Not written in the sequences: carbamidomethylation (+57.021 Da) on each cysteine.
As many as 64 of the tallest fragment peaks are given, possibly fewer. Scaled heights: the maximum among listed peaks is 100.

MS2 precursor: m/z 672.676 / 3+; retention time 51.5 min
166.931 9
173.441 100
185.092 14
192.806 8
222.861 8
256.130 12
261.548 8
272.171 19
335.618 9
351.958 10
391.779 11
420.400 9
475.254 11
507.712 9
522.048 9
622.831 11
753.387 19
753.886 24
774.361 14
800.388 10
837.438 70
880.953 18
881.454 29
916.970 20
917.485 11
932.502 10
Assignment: SPASPAPEAVQRPEPTEPR
Estimated probability: 90%
Close rivals: none in contention
Monoisotopic mass: 2015.0072 Da; Explained intensity: 43%; Bond coverage: 5 of 18; From protein: Protein kintoun (Dnaaf2, Q8BPI1); Residues: 240-258; Order not fixed by the main ion series: S1-P2, P5-A6, P7-E17, P18-R19
Fragment annotation:
166.931 9 unassigned
173.441 100 unassigned
185.092 14 b2
192.806 8 unassigned
222.861 8 unassigned
256.130 12 b3
261.548 8 unassigned
272.171 19 y2
335.618 9 unassigned
351.958 10 unassigned
391.779 11 unassigned
420.400 9 unassigned
475.254 11 unassigned
507.712 9 unassigned
522.048 9 unassigned
622.831 11 unassigned
753.387 19 y13++
753.886 24 y13++ isotope
774.361 14 unassigned
800.388 10 unassigned
837.438 70 y15++
880.953 18 y16++
881.454 29 y16++ isotope
916.970 20 unassigned
917.485 11 unassigned
932.502 10 unassigned

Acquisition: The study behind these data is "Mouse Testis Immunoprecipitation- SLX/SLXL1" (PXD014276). Biological source: Mus musculus. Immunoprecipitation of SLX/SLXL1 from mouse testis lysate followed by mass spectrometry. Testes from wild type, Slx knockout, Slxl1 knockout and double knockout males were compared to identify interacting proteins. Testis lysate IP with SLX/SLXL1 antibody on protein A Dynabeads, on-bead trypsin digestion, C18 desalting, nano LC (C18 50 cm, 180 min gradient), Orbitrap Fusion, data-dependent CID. Sample conditions: material: testis lysate; treatment: SLX/SLXL1 antibody immunoprecipitation. Enzymatic digestion was performed using trypsin. The spectra were recorded with HCD fragmentation.